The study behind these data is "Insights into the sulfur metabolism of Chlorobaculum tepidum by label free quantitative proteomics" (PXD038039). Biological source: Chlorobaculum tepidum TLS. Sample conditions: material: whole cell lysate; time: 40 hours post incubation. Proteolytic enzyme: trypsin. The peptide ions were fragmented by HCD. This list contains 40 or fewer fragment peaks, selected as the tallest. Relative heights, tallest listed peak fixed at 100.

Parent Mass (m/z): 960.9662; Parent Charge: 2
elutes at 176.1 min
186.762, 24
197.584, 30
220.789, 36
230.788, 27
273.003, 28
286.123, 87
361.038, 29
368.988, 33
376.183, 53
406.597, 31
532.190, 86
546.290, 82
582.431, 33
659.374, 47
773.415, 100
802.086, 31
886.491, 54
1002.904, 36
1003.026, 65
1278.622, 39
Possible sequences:
1. ASMPGMMDTILNLGLNDK - probable
Calculated monoisotopic mass: 1919.9155 Da; Mass error: +1.2 ppm; Share of listed intensity explained: 54%; Backbone bonds with an ion: 5 of 17; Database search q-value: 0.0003; Protein: Pyruvate, phosphate dikinase (ppd, Q8KBV0); Organism: Chlorobaculum tepidum
Peak assignments: 286.123 -> int MPG; 376.183 -> y3; 532.190 -> int PGMMD; 546.290 -> y5; 659.374 -> y6; 773.415 -> y7; 886.491 -> y8